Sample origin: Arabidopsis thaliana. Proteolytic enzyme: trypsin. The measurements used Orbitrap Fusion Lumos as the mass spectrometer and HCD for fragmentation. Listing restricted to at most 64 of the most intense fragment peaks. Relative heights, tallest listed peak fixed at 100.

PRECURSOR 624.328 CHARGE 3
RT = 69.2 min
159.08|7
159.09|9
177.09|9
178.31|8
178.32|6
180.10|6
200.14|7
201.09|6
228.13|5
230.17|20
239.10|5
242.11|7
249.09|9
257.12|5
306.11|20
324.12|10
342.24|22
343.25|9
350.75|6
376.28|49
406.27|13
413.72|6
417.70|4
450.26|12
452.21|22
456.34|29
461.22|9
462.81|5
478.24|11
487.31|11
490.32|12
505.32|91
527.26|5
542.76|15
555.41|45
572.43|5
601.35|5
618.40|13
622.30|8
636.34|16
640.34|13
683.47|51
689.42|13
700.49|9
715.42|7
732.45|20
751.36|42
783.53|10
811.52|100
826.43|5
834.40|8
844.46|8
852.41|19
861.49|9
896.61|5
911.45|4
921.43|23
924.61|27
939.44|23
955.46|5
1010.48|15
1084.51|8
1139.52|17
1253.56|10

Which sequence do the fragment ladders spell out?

The precursor appears at m/z 624.328 with charge 3+; its neutral mass is 1869.962 Da.

Take water plus a proton (19.018) as the start and read the y series from the C-terminus:
y1 376.28: +357.26 = K(+229.16)
y2 505.32: +129.04 = E
y3 618.40: +113.08 = L/I
y4 732.45: +114.05 = N
y5 861.49: +129.04 = E
Step from the final y ion to the whole peptide (MH+): 1009.48 = unidentified residues

From the N-terminus, the b series, with one proton (1.007) as its origin:
b2 450.26: +449.25 = a mass that would fit G + Y, after taking off the terminal +229.16
b3 636.34: +186.08 = W
b4 751.36: +115.02 = D
b5 852.41: +101.05 = T
b6 939.44: +87.03 = S
b7 1010.48: +71.04 = A
b8 1139.52: +129.04 = E
b9 1253.56: +114.04 = N
Taking water and the last b ion from MH+ leaves 599.40 = unidentified residues

What the steps support is <449.25>WDTSAENLEK(tmt); they leave the rest open. I and L are not distinguished.

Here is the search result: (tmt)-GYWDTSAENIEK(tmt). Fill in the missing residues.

(tmt)-GY accounts for the 449.25 gap (calc. 449.248).
The whole peptide comes to 1869.951 Da, against 1869.962 measured.

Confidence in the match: 99%
Peak annotations: 376.28 = y1, 505.32 = y2, 618.40 = y3, 732.45 = y4, 861.49 = y5, 450.26 = b2, 636.34 = b3, 751.36 = b4, 852.41 = b5, 939.44 = b6, 1010.48 = b7, 1139.52 = b8, 1253.56 = b9, 487.31 = y2-H2O, 715.42 = y4-NH3, 844.46 = y5-NH3, 834.40 = b5-H2O, 921.43 = b6-H2O, 911.45 = a6, 159.09 = imm W, 230.17 = cleaved tag
Likely interfering peptide: (tmt)-HC(cam)LWEEVAQNK(tmt) (3+, m/z 624.67): 490.32 = y2, 527.26 = b2, 640.34 = b3, 689.42 = y4, 826.43 = b4, 955.46 = b5, 1084.51 = b6